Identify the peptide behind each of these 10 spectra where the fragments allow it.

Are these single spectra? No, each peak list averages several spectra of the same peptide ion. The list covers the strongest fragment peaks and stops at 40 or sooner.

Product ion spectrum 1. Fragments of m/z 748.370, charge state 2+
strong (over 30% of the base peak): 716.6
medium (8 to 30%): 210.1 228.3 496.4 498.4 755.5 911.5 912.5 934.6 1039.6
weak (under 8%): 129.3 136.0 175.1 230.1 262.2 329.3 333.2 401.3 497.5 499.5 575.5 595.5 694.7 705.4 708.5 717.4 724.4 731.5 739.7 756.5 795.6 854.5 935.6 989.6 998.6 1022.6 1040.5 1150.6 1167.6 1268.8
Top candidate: INTQQGVC(cam)VYASR, 99%
Matched intensity: 48%
Bond coverage: 11 of 12
Annotation: 175.1 is y1 | 210.1 is b2-H2O | 228.3 is b2 | 262.2 is y2 | 329.3 is b3 | 333.2 is y3 | 496.4 is y4 | 497.5 is y4 M+1 | 575.5 is y10-H2O++ | 595.5 is y5 | 724.4 is b7-NH3 | 755.5 is y6 | 756.5 is y6 M+1 | 854.5 is y7 | 911.5 is y8 | 912.5 is y8 M+1 | 1022.6 is y9-NH3 | 1039.6 is y9 | 1040.5 is y9 M+1 | 1150.6 is y10-NH3 | 1167.6 is y10 | 1268.8 is y11

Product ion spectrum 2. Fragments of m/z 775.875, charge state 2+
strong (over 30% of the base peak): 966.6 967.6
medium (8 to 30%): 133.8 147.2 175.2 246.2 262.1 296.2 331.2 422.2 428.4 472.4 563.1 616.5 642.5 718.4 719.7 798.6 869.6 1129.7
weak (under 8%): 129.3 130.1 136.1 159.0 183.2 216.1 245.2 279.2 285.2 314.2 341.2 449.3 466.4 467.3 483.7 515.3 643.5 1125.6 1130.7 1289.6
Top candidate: FNC(cam)YPAGVGLPEAR, 99%
Matched intensity: 60%
Bond coverage: 9 of 13
Annotation: 136.1 is imm Y | 175.2 is y1 | 245.2 is b2-NH3 | 246.2 is y2 | 262.1 is b2 | 422.2 is b3 | 472.4 is y4 | 642.5 is y6 | 643.5 is y6 M+1 | 798.6 is y8 | 869.6 is y9 | 966.6 is y10 | 967.6 is y10 M+1 | 1129.7 is y11 | 1130.7 is y11 M+1 | 1289.6 is y12

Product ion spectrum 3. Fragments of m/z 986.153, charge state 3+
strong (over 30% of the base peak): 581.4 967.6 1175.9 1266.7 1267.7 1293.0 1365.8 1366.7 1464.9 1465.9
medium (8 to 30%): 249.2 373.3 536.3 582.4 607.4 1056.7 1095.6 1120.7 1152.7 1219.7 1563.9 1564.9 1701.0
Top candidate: GSDLYAGAFTATTHVVVGGGGASLADYTAAR, 90%
Matched intensity: 92%
Bond coverage: 12 of 30
Annotation: 373.3 is b4 | 536.3 is b5 | 581.4 is y5 | 582.4 is y5 M+1 | 607.4 is b6 | 967.6 is y9 | 1095.6 is y11 | 1152.7 is y12 | 1175.9 is y25++ | 1266.7 is y14 | 1267.7 is y14 M+1 | 1293.0 is y27++ | 1365.8 is y15 | 1366.7 is y15 M+1 | 1464.9 is y16 | 1465.9 is y16 M+1 | 1563.9 is y17 | 1564.9 is y17 M+1 | 1701.0 is y18

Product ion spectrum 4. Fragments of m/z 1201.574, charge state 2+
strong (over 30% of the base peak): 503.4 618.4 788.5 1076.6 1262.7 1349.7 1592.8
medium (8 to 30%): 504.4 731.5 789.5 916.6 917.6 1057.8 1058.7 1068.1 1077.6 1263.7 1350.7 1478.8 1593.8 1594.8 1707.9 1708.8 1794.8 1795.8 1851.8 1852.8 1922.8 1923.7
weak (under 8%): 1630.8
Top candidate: GLVPLAGSNN(deam)ESWC(cam)QGLDGLASR, 50%; or GLVPLAGSN(deam)NESWC(cam)QGLDGLASR, 45%
Annotation under the best match: 503.4 is y5 | 504.4 is y5 M+1 | 618.4 is y6 | 731.5 is y7 | 788.5 is y8 | 789.5 is y8 M+1 | 916.6 is y9 | 917.6 is y9 M+1 | 1076.6 is y10 | 1077.6 is y10 M+1 | 1262.7 is y11 | 1263.7 is y11 M+1 | 1349.7 is y12 | 1350.7 is y12 M+1 | 1478.8 is y13 | 1593.8 is y14 | 1594.8 is y14 M+1 | 1707.9 is y15 | 1708.8 is y15 M+1 | 1794.8 is y16 | 1795.8 is y16 M+1 | 1851.8 is y17 | 1852.8 is y17 M+1 | 1922.8 is y18 | 1923.7 is y18 M+1

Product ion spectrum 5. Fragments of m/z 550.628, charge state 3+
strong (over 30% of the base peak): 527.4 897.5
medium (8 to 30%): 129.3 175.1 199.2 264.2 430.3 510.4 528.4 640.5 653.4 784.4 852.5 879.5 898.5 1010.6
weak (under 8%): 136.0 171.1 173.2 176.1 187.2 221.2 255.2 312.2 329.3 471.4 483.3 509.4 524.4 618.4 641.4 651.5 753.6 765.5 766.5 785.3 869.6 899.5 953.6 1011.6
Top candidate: GLTHDEMLLLPTGPR, 99%
Matched intensity: 74%
Bond coverage: 10 of 14
Annotation: 171.1 is b2 | 175.1 is y1 | 264.2 is y5++ | 329.3 is y3 | 430.3 is y4 | 509.4 is y5-H2O | 510.4 is y5-NH3 | 524.4 is b5 | 527.4 is y5 | 528.4 is y5 M+1 | 640.5 is y6 | 641.4 is y6 M+1 | 653.4 is b6 | 753.6 is y7 | 766.5 is b7-H2O | 784.4 is b7 | 785.3 is b7 M+1 | 879.5 is b8-H2O | 897.5 is b8 | 898.5 is b8 M+1 | 1010.6 is b9 | 1011.6 is b9 M+1

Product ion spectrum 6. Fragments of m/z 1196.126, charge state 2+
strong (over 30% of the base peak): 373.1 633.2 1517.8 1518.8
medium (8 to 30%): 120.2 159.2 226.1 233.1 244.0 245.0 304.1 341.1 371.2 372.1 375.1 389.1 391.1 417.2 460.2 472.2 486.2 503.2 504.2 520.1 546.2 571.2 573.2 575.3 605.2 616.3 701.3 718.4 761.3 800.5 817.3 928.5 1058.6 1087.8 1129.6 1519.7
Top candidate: IFNEEIQPQYAIQVLDELTK, 90%
Matched intensity: 54%
Bond coverage: 9 of 19
Annotation: 120.2 is imm F | 233.1 is a2 | 375.1 is b3 | 472.2 is y4-H2O | 486.2 is b4-H2O | 504.2 is b4 | 605.2 is y5 | 616.3 is b5-NH3 | 633.2 is b5 | 701.3 is y6-NH3 | 718.4 is y6 | 800.5 is y7-NH3 | 817.3 is y7 | 928.5 is y8-NH3 | 1058.6 is y9 | 1129.6 is y10 | 1517.8 is y13 | 1518.8 is y13 M+1

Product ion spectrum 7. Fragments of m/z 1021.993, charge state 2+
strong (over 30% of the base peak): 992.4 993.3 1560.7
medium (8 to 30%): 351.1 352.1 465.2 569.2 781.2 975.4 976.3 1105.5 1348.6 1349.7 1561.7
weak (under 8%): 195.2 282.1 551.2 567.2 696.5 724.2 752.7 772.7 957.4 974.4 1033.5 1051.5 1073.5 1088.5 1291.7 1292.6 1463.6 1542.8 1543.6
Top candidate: GPQSLPN(deam)GSVIPGNNNSFDK, 90%
Matched intensity: 86%
Bond coverage: 6 of 19
Annotation: 352.1 is b4-H2O | 465.2 is b5-H2O | 724.2 is y6 | 781.2 is y15++ | 974.4 is y9-H2O | 975.4 is y9-NH3 | 976.3 is y9-NH3 M+1 | 992.4 is y9 | 993.3 is y9 M+1 | 1033.5 is b11-H2O | 1051.5 is b11 | 1088.5 is y10-NH3 | 1105.5 is y10 | 1348.6 is y13 | 1349.7 is y13 M+1 | 1463.6 is y14 | 1542.8 is y15-H2O | 1560.7 is y15 | 1561.7 is y15 M+1

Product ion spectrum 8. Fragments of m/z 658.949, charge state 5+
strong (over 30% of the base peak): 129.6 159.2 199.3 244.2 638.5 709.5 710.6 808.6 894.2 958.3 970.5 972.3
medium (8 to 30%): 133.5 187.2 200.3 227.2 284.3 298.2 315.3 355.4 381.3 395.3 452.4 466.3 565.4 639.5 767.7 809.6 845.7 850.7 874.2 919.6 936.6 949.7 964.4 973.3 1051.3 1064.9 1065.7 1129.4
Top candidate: IIGVSGTSHQQLATLSGHQGPVWQVAWAHPK, 90%
Matched intensity: 59%
Bond coverage: 10 of 30
Annotation: 159.2 is imm W | 199.3 is a2 | 227.2 is b2 | 244.2 is y2 | 284.3 is b3 | 355.4 is a4 or y6++ | 381.3 is y3 | 452.4 is y4 or b5-H2O | 638.5 is y5 | 639.5 is y5 M+1 | 709.5 is y6 | 710.6 is y6 M+1 | 808.6 is y7 | 809.6 is y7 M+1 | 919.6 is y8-NH3 | 936.6 is y8 | 949.7 is y17++ or b19-H2O++ | 958.3 is b19++ | 970.5 is y27+++

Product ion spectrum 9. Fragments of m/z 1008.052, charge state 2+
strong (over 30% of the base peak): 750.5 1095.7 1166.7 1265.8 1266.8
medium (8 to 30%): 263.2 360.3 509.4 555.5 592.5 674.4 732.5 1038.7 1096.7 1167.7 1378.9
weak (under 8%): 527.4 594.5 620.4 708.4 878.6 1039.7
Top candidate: FVFDQIVAGALSDPPVALR, 90%
Matched intensity: 87%
Bond coverage: 7 of 18
Annotation: 509.4 is b4 | 555.5 is y5 | 620.4 is b5-NH3 | 732.5 is b6-H2O | 750.5 is b6 | 1038.7 is y10 | 1039.7 is y10 M+1 | 1095.7 is y11 | 1096.7 is y11 M+1 | 1166.7 is y12 | 1167.7 is y12 M+1 | 1265.8 is y13 | 1266.8 is y13 M+1 | 1378.9 is y14

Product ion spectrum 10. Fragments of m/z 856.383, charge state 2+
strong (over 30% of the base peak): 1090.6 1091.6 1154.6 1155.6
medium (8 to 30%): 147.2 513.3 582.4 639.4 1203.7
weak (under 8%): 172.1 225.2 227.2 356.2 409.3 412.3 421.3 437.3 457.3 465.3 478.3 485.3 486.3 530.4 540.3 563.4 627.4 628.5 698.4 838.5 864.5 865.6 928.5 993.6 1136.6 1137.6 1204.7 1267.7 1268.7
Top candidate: GSNGEIPEETAAAYM(ox)R, 90%
Matched intensity: 35%
Bond coverage: 5 of 15
Annotation: 485.3 is y3 | 486.3 is y3 M+1 | 530.4 is a6 | 540.3 is b6-H2O | 698.4 is y6 | 928.5 is y8 | 1136.6 is y10-H2O | 1154.6 is y10 | 1155.6 is y10 M+1 | 1267.7 is y11 | 1268.7 is y11 M+1

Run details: The analysed material came from Zea mays. Fragmentation used: HCD. Fragment m/z values are accurate only to about 0.5.